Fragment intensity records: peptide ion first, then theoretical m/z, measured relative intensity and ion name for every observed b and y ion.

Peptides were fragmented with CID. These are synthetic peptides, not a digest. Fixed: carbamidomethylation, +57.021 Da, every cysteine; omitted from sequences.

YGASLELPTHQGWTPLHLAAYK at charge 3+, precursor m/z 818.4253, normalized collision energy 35
292.129 4 b3
310.176 3 y2
351.700 2 y6++
379.161 3 b4
381.213 2 y3
408.242 2 y7++
452.250 4 y4
456.769 12 y8++
492.245 7 b5
507.293 5 y9++
535.269 2 b10++
565.334 6 y5
599.299 3 b11++
600.332 2 y10++
621.288 7 b6
627.809 2 b12++
628.843 2 y11++
692.872 7 y12++
702.393 4 y6
720.849 21 b13++
734.372 17 b7
761.402 8 y13++
771.373 21 b14++
831.425 1 b8
860.452 100 y15++
876.441 5 b16++
912.530 35 y8
916.994 67 y16++
932.472 3 b9
944.971 2 b17++
981.515 79 y17++
1001.513 4 b18++
1013.578 13 y9
1037.031 4 b19++
1038.057 41 y18++
1069.531 6 b10
1072.550 14 b20++
1081.573 39 y19++
1117.092 20 y20++
1145.603 15 y21++
1154.081 15 b21++
1197.590 3 b11
1199.657 4 y10
1254.611 1 b12
1256.679 4 y11
1440.691 2 b13
1541.738 2 b14

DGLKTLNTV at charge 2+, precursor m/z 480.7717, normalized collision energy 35
219.134 23 y2
258.145 8 b5++
286.140 31 b3
314.687 8 b6++
333.177 15 y3
414.235 15 b4
422.232 100 b8++
547.309 23 y5
628.366 38 b6
675.404 62 y6
742.409 46 b7
843.457 54 b8

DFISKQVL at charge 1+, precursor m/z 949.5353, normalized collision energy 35
376.187 5 b3
463.219 10 b4
487.324 4 y4
574.356 11 y5
591.314 10 b5
687.440 5 y6
719.372 46 b6
818.441 100 b7
834.508 14 y7